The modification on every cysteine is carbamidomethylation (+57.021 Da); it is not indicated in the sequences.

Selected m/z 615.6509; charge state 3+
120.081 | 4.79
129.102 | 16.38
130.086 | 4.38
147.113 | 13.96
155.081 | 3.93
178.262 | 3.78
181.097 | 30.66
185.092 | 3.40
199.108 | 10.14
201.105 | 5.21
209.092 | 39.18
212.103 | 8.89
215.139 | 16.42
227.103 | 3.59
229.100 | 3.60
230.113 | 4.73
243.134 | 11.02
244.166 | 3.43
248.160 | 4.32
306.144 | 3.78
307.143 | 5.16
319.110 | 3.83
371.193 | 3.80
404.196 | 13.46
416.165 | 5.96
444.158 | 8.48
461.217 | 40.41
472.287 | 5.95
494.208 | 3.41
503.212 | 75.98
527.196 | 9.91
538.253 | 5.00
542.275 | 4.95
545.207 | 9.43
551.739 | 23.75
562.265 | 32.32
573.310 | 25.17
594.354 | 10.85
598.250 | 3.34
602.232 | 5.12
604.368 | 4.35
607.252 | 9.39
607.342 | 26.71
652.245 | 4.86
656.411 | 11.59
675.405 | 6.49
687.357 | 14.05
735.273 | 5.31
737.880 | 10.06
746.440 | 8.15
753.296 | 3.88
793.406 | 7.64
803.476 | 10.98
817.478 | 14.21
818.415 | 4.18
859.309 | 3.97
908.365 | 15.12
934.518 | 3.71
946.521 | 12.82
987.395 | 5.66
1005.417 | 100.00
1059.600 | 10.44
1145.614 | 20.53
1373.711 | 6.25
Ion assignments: y1 +K 147.113, y7 656.411, y8 +F 803.476, y9 +M 934.518, y11 +PN 1145.614, y11²⁺ 573.310, y13 +PM 1373.711, y13²⁺ 687.357, y14²⁺ +T 737.880, b2 +LE 243.134, b3 +Q 371.193, y1-H2O 129.102, y1-NH3 130.086, a2 215.139, int(GGP) 212.103, immonium F 120.081
Proposed sequence: LEQTPMPNMFGGGPLKK, 0.99
Precursor mass error: -0.9 ppm
Bond coverage: 8 of 16
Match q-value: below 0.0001
From protein: N-fatty-acyl-amino acid synthase/hydrolase PM20D1 (Pm20d1, Q8C165)
Residues: 278-294
Precursor neutral mass: 1843.931 Da
Stretches of unproven order: L1-E2, P5-M6, P7-N8, G11-K16

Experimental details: The sample derives from Mus musculus. Recorded for this sample: material: kidney; time: adult; extract: 80S ribosome (monosome) proteins. Protease: trypsin. Fragmentation was carried out by HCD, with Orbitrap Fusion Lumos as the instrument.